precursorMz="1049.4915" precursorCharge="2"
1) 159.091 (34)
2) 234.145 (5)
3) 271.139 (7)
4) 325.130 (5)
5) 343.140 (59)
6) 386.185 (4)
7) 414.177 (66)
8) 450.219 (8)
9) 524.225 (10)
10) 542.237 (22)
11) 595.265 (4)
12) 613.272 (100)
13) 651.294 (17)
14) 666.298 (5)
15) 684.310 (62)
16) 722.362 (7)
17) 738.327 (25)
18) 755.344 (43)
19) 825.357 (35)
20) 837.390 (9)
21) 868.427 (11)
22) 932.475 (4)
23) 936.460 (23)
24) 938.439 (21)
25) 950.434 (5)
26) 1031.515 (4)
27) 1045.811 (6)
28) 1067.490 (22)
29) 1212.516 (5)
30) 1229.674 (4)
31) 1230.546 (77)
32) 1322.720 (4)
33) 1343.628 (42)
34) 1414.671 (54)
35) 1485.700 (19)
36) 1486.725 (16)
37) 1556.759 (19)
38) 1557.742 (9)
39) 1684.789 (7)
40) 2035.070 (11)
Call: (+27.99)-QWAQAAAIYELSSSNSESK
Match confidence: fairly confident, 90%
Mods: formylation on the N-terminus | Theoretical neutral mass: 2096.9651 Da | Error: +1.6 ppm | Bond coverage: 14 of 18 | Protein match: Tetratricopeptide repeat-containing protein (SAMN05444388_1117, A0A1M5T6F1) | Protein positions: 398-416 | Species: Flavobacterium johnsoniae
Peaks accounted for: y2 at 234.15, y4 at 450.22, y6 at 651.29, y7 at 738.33, y8 at 825.36, y9 at 938.44, y10 at 1067.49, y11 at 1230.55, y12 at 1343.63, y13 at 1414.67, y14 at 1485.70, y15 at 1556.76, y16 at 1684.79, b2 at 343.14, b3 at 414.18, b4 at 542.24, b5 at 613.27, b6 at 684.31, b7 at 755.34, b8 at 868.43, b2-18 at 325.13, b4-18 at 524.23, b5-18 at 595.27, b6-18 at 666.30, a3 at 386.19, int. AQA at 271.14, immonium W at 159.09

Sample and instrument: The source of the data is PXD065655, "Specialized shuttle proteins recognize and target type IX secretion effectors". The sample is from Flavobacterium johnsoniae. Conditions of this sample: strain: CJ1827 (streptomycin-resistant derivative of ATCC 17061); material: cell lysate; medium: Casitone Yeast Extract (CYE); extract: anti-GFP co-immunoprecipitation after DSSO cross-linking. Peptides were generated by digestion with trypsin. Instrument = Q Exactive Plus. Fragment peaks have been charge-reduced to 1+ wherever their charge could be determined.